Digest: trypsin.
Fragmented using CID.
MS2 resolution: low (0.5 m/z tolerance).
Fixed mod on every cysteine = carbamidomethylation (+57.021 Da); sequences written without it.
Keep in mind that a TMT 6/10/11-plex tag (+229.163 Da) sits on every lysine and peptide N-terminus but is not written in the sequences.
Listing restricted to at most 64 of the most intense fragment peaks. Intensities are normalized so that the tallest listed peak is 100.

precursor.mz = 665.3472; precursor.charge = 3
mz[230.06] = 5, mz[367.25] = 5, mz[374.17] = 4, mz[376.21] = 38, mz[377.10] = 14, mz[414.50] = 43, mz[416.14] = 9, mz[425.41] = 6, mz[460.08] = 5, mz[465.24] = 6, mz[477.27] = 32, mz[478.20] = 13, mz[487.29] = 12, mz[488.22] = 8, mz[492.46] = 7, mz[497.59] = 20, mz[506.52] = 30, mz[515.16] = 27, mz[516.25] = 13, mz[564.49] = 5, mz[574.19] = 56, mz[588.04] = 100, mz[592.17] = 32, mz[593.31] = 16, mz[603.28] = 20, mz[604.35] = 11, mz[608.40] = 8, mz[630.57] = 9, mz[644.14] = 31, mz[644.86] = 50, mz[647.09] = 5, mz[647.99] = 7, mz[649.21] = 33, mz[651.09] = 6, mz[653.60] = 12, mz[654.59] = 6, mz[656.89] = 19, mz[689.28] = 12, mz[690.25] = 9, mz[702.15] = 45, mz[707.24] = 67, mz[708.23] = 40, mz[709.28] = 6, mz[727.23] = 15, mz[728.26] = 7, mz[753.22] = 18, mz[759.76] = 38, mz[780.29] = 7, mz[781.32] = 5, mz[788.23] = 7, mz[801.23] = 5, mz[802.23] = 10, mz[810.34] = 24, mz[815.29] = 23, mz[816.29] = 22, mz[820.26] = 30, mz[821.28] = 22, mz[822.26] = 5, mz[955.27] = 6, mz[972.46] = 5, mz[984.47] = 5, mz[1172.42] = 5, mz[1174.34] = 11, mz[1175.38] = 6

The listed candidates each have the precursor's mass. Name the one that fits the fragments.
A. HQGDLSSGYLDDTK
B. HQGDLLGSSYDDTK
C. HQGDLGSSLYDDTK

The answer is A.

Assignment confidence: confident
Identified fragments: 588.04 -> b9 2+ | 707.24 -> y4 | 702.15 -> b11 2+ | 708.23 -> y4 M+1 | 759.76 -> b12 2+ | 376.21 -> y1 | 649.21 -> b4-H2O | 592.17 -> y3 | 477.27 -> y2 | 644.14 -> b10 2+ | 820.26 -> y5 | 506.52 -> b8 2+ | 810.34 -> b13 2+ | 497.59 -> b8-NH3 2+ or b8-H2O 2+ | 593.31 -> y3 M+1 | 377.10 -> y1 M+1 | 478.20 -> y2 M+1 | 689.28 -> y4-H2O | 1174.34 -> b9 | 802.23 -> y5-H2O | 780.29 -> b5 | 1175.38 -> b9 M+1 | 564.49 -> y8 2+ | 367.25 -> b1